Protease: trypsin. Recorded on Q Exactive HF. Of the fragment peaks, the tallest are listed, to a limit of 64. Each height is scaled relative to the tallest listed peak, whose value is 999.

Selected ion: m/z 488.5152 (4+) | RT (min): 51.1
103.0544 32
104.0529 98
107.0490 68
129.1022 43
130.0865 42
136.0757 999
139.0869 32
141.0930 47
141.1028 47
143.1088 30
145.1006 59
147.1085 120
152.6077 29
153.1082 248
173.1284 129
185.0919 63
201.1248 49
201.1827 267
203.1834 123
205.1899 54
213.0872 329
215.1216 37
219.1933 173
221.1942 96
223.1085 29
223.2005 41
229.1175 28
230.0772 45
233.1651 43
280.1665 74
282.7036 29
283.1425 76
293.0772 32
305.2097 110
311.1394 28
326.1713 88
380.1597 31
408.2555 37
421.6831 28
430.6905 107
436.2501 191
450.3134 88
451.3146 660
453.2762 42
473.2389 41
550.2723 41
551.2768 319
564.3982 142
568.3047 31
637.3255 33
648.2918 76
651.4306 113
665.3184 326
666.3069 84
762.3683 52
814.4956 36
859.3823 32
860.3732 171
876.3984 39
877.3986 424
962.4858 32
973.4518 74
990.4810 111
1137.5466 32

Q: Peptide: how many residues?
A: 11 residues long.

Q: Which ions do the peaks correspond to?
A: y1 = 451.3146; y2 = 564.3982; y2^2+ = 282.7036; y3 = 651.4306; y4 = 814.4956; b1 = 436.2501; b2 = 551.2768; b3 = 665.3184; b4 = 762.3683; b5 = 877.3986; b6 = 990.4810; b7 = 1137.5466; b3-17 = 648.2918; b5-18 = 859.3823; b5-17 = 860.3732; b6-17 = 973.4518; a1 = 408.2555; a3 = 637.3255; a6 = 962.4858; internal-PD-28 = 185.0919; internal-PD = 213.0872; internal-DI = 229.1175; internal-DN = 230.0772; internal-FY-28 = 283.1425; internal-FY = 311.1394; internal-PDI = 326.1713; internal-PDIF = 473.2389; immonium M = 104.0529; immonium Y = 136.0757; cleaved tag = 305.2097

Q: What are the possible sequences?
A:
* [+304.2054]-MDNPDIFYSLK[+304.2054]	near certain, 99%

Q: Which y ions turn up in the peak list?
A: y1, y2, y3 and y4.

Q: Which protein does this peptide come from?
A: Thiol proteinase inhibitor (KNG1, A0A452E819), residues 64 to 74 (other genes whose proteins hold it: 2).

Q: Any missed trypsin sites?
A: No missed cleavages.

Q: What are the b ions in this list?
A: b1, b2, b3, b4, b5, b6 and b7.